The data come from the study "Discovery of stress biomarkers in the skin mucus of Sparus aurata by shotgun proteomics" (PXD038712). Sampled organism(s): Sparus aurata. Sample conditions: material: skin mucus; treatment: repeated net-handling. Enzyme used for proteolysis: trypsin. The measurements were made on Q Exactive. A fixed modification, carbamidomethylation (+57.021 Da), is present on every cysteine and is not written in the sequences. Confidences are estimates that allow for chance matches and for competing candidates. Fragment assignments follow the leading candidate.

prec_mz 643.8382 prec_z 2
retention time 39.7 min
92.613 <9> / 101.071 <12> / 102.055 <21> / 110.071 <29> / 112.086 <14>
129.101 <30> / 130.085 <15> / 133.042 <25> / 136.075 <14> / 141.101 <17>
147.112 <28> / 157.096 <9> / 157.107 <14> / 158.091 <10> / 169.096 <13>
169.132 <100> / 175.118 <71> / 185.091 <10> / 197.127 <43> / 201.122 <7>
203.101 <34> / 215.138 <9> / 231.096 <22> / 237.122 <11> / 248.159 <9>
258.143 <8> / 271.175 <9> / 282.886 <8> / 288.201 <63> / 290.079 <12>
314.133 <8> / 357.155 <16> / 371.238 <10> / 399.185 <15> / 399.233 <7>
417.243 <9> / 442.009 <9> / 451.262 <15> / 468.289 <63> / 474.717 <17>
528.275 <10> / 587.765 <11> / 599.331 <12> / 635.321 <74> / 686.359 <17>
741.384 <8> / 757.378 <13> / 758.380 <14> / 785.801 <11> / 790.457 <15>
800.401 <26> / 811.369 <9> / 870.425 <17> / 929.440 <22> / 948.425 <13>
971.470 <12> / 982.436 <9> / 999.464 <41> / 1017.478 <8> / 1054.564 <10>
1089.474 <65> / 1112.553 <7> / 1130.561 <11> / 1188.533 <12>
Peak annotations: {"175.118": "y1", "288.201": "y2", "417.243": "y3", "1017.478": "y8", "1130.561": "y9", "399.233": "b3", "528.275": "b4", "741.384": "b6", "870.425": "b7", "999.464": "b8", "1112.553": "b9", "157.107": "y1-18", "158.091": "y1-17", "271.175": "y2-17", "982.436": "b8-17", "371.238": "a3", "971.470": "a8", "635.321": "prec-17(2+)", "102.055": "E immonium", "112.086": "R-17 immonium"}
Peptide: RLEEVNEELR, 0.99
Precursor mass error: -0.6 ppm
Matched intensity: 33%
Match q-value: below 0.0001
Protein: Ribosome binding protein 1a (RRBP1, A0A671YV38)
Species: Sparus aurata
Measured neutral mass: 1285.662 Da
Residues whose order the peaks leave open: V5-N6